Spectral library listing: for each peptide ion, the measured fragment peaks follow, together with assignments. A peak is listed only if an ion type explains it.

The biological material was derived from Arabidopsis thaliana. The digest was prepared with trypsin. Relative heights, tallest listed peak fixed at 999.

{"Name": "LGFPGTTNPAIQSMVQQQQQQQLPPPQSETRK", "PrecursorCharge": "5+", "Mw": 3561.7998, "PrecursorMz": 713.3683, "x": [257.124, 318.146, 318.181, 370.206, 385.183, 404.262, 423.226, 446.205, 471.218, 471.752, 498.265, 513.239, 520.279, 576.821, 696.364, 704.878, 760.390, 770.376, 771.375, 788.391, 824.430, 845.452, 896.970, 938.477, 939.460, 942.499, 952.491, 956.484, 960.996, 1025.036, 1039.551, 1041.569, 1069.569, 1074.560, 1152.630, 1183.597], "i": [226, 50, 115, 47, 119, 55, 87, 83, 107, 236, 52, 76, 998, 88, 121, 140, 68, 87, 92, 447, 50, 163, 48, 58, 63, 301, 65, 345, 103, 47, 999, 138, 119, 59, 70, 113], "ion": ["int QQ", "int SMV", "b3", "int QQL", "int QQQ", "y3", "y7^2", "int QSMV", "int PGTTN", "y8^2", "int QQQL", "int QQQQ", "y9^2", "y10^2", "y12-NH3^2", "y12^2", "y19^3", "b8-H2O", "b8-NH3", "b8", "y14-NH3^2", "y7", "y15^2", "b10-H2O", "b10-NH3", "y8", "y16-NH3^2", "b10", "y16^2", "y17^2", "y9", "a11", "b11", "y18^2", "y10", "y20^2"]}
How sure: 99%